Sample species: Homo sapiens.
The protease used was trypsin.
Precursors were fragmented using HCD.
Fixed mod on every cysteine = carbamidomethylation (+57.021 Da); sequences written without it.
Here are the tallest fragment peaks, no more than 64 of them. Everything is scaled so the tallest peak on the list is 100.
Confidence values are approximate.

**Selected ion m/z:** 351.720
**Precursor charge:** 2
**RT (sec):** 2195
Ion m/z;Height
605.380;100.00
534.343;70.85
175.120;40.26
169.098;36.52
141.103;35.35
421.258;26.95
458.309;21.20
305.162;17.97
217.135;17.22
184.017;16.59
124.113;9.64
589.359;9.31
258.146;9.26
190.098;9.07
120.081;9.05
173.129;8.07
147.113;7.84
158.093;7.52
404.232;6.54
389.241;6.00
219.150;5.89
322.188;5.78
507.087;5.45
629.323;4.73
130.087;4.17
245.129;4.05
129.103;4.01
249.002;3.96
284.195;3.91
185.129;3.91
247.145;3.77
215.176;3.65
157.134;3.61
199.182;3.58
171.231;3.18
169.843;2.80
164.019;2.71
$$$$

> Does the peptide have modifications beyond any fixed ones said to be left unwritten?
No, none to report.

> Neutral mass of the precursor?
The neutral mass is 701.425 Da, from (m/z − 1.00728) × 2.

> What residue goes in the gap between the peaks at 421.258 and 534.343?
The interval measures 113.085 and matches leucine or isoleucine (L/I), residue mass 113.084.

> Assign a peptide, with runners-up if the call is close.
#1 PAIVFR (high, 99%)

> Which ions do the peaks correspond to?
175.120	y1
322.188	y2
421.258	y3
534.343	y4
605.380	y5
169.098	b2
158.093	y1-17
305.162	y2-17
404.232	y3-17
141.103	a2
157.134	internal AI-28
185.129	internal AI
219.150	internal VF-28
247.145	internal VF
120.081	Imm-F